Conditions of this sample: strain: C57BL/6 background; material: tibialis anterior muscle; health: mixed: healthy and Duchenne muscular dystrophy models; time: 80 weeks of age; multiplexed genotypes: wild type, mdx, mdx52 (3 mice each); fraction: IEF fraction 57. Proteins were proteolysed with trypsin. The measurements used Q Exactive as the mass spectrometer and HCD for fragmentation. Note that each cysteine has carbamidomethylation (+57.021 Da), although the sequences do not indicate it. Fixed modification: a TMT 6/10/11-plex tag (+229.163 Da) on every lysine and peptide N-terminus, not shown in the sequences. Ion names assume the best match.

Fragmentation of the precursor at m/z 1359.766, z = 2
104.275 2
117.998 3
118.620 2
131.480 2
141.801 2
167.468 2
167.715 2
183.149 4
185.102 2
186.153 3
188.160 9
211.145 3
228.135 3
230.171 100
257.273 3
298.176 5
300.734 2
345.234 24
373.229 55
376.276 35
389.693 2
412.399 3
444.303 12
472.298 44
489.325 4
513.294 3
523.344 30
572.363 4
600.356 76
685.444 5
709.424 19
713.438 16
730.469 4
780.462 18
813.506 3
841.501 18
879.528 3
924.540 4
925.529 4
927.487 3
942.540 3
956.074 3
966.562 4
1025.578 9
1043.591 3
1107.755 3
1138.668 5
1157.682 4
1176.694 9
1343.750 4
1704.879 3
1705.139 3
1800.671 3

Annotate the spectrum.
376.28 y1
523.34 y2
709.42 y3
780.46 y4
879.53 y5
966.56 y6
1176.69 y8
373.23 b1
472.30 b2
600.36 b3
713.44 b4
841.50 b5
942.54 b6
1043.59 b7
924.54 b6-H2O
925.53 b6-NH3
1025.58 b7-H2O
1138.67 b8-H2O
345.23 a1
444.30 a2
572.36 a3
685.44 a4
813.51 a5
183.15 int. PI-CO
211.15 int. PI
228.14 int. VQ
298.18 int. PIS
230.17 cleaved tag

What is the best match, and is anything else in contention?
E[+14.0157]VQLQTTIEGAEPISVAWFK
Posterior probability: 90%

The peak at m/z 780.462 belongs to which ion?
The ion y4 gives the peak at m/z 780.462; it corresponds to the last 4 residues (AWFK), charge 1+.

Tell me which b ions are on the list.
b1, b2, b3, b4, b5, b6 and b7.

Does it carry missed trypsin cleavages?
Zero.